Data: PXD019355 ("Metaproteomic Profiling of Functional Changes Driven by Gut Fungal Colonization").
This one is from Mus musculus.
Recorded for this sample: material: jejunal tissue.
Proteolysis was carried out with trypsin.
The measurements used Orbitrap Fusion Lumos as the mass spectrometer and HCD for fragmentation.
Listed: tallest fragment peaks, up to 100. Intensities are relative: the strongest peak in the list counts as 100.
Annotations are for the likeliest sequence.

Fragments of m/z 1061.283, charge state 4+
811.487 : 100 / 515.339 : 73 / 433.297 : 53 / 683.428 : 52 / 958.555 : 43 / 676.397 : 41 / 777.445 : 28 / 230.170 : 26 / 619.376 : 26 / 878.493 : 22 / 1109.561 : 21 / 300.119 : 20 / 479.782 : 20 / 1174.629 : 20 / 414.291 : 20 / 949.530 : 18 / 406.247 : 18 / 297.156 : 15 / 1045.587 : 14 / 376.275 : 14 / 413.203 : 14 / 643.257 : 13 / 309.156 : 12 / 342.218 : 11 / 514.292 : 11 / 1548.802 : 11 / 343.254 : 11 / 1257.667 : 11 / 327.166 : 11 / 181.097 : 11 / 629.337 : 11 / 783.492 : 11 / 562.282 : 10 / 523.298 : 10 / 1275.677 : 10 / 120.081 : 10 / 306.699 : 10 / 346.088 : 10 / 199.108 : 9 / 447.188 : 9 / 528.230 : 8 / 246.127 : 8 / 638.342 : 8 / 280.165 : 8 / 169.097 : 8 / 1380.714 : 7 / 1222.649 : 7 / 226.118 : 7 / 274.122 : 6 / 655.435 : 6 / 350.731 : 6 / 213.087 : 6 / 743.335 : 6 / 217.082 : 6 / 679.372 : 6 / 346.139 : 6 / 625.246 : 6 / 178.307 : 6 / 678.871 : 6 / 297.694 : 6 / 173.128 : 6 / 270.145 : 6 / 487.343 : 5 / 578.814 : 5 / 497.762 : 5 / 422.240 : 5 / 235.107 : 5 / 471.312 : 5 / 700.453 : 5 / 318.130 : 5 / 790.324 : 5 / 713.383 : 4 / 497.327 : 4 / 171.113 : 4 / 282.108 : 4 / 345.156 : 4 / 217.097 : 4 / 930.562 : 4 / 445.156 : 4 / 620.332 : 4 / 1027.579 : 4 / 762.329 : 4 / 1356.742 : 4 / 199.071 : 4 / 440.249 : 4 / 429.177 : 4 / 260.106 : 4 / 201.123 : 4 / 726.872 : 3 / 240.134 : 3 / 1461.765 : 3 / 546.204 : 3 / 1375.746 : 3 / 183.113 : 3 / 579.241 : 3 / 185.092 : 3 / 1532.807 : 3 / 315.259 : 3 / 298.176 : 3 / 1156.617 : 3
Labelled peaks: y1 +K(+229.16) = 376.275, y2 +G = 433.297, y3 +W = 619.376, y4 +G = 676.397, y5 +T = 777.445, y6 +T = 878.493, y7 +A = 949.530, y8 +C(+57.02) = 1109.561, y9 +L = 1222.649, y11 +GT = 1380.714, y13 +PA = 1548.802, b1 +(+229.16)-L = 343.254, b2 +A = 414.291, b3 +T = 515.339, b5 +PA = 683.428, b6 +Q = 811.487, b7 +F = 958.555, b8 +S = 1045.587, b9 +E = 1174.629, b10 +T = 1275.677, b12 +VS = 1461.765, b13 +A = 1532.807, b3-H2O = 497.327, b8-H2O = 1027.579, b9-H2O = 1156.617, b10-H2O = 1257.667, b11-H2O = 1356.742, a1 = 315.259, a3 = 487.343, a5 = 655.435, a6 = 783.492, a7 = 930.562, int PA = 169.097, int AV = 171.113, int TV-CO = 173.128, int TP-H2O = 181.097, int TV-H2O = 183.113, int SE-H2O = 199.071, int TP = 199.108, int TV = 201.123, int SE = 217.082, int FS-H2O = 217.097, int PAG = 226.118, int FS = 235.107, int C(+57.02)L-CO = 246.127, int VC(+57.02) = 260.106, int ATP = 270.145, int C(+57.02)L = 274.122, int PTV-H2O = 280.165, int PAQ = 297.156, int PTV = 298.176, int SET-H2O = 300.119, int SET = 318.130, int PAGT = 327.166, int TGW = 345.156, int DDD = 346.088, int PTVD = 413.203, int PAGTL = 440.249, int VDDD = 445.156, int PTVDD = 528.230, int PTVDDD = 643.257, imm F = 120.081, intact tag = 230.170
ID: (+229.16)-LATPAQFSETVSAVC(+57.02)LPTVDDDFPAGTLC(+57.02)ATTGWGK(+229.16)
Conf.: 99%
Formula: C182[13C]8H295N43[15N]2O60S2; Calculated monoisotopic mass: 4241.1066 Da; Share of listed intensity explained: 78%; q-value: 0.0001; Protein: Chymotrypsinogen B (Ctrb1, Q9CR35)